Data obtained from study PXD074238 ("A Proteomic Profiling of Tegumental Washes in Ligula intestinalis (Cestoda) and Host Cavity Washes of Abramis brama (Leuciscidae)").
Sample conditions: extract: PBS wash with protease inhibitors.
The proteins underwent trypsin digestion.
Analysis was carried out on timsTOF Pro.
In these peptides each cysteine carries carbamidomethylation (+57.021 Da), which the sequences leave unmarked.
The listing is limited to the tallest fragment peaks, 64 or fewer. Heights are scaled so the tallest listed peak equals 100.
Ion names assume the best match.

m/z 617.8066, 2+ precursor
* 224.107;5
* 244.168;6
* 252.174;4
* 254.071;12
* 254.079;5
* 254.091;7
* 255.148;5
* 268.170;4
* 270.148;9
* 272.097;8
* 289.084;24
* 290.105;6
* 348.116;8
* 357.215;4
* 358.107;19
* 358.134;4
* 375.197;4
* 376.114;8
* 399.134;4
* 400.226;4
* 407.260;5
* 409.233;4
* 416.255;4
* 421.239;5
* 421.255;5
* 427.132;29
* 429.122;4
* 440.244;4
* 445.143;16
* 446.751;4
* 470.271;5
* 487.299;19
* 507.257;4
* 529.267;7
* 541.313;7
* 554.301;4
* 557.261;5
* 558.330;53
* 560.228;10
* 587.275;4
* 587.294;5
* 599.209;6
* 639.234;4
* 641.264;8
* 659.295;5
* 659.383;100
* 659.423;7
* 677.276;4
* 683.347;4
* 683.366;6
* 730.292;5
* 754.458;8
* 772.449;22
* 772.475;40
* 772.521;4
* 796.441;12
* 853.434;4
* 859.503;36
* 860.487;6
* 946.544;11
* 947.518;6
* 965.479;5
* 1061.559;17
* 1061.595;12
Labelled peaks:
* 416.255 = y3
* 487.299 = y4
* 558.330 = y5
* 659.383 = y6
* 772.475 = y7
* 859.503 = y8
* 946.544 = y9
* 1061.559 = y10
* 289.084 = b2
* 376.114 = b3
* 677.276 = b6
* 470.271 = y4-NH3
* 541.313 = y5-NH3
* 754.458 = y7-H2O
* 421.255 = y8-H2O++
* 358.107 = b3-H2O
* 445.143 = b4-H2O
* 348.116 = a3
* 357.215 = int LTAA
Leading candidate: (+42.01)-MDSSLTAAQIR (99%)
Elemental formula: C50H87N15O19S; Monoisotopic mass: 1233.6023 Da; Mass error: -3.0 ppm; Share of listed intensity explained: 57%; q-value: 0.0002; Order not shown by the fragments: Q9-R11